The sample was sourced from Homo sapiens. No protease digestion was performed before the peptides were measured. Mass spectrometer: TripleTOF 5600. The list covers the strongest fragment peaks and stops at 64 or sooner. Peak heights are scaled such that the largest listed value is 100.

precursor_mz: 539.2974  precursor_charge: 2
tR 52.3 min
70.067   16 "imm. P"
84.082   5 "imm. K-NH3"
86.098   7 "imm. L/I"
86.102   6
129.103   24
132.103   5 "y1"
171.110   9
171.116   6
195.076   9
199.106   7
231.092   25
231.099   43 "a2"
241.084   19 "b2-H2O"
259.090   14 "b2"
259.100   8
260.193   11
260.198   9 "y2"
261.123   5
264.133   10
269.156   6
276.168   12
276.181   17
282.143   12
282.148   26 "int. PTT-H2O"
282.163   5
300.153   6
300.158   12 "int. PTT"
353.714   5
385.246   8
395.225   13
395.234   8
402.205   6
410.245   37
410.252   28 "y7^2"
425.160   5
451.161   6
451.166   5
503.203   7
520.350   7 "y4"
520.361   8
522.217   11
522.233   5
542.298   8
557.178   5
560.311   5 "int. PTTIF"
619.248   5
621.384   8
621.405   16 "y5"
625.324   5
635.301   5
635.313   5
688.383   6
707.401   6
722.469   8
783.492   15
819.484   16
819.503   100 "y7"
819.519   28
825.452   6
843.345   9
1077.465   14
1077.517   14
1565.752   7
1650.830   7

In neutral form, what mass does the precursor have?
Subtract 1.00728 from the m/z and multiply the result by 2: 1076.580 Da.

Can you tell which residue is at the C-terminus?
Leucine or isoleucine (L/I).

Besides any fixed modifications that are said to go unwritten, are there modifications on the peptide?
None.

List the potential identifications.
EEPTTIFKL - very high, 99%